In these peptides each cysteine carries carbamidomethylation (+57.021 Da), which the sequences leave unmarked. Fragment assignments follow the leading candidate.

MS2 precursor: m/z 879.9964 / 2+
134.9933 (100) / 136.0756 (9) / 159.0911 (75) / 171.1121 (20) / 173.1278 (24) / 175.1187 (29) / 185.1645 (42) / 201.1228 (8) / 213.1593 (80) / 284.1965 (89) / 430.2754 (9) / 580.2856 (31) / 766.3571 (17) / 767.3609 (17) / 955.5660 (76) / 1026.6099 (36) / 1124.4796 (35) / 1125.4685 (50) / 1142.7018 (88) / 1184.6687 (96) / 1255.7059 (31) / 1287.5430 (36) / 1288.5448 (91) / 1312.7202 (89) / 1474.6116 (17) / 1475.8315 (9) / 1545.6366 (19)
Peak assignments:
y1 +R	175.1187
y4 +AAL	430.2754
y9	955.5660
y10 +A	1026.6099
y12 +GT	1184.6687
y13 +A	1255.7059
y14 +G	1312.7202
b2 +VA	171.1121
b3 +I	284.1965
immonium Y	136.0756
Peptide matches:
#1 VAIYGAGTAGNQLLAALR	0.99
PTMs: none
Molecular formula: C78H131N23O23
Calculated monoisotopic mass: 1757.9788 Da
Error: -0.3 ppm
Protein match: Polysaccharide biosynthesis protein (wbpM, Q88LX2)
Residues: 187-204
Species: Pseudomonas putida
Observed mass: 1757.978 Da
Residues the ladder does not order: V1-A2, G7-T8, G10-L14, A15-L17

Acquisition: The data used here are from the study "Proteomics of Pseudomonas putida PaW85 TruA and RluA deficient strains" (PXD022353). Biological source: Pseudomonas putida KT2440. The sample: strain: PaW85 (KT2440 isogenic); material: whole cells; genotype: wild type; medium: M9 glucose + casamino acids; time: mid-log phase. The protease used was trypsin. MS/MS acquired on LTQ Orbitrap XL.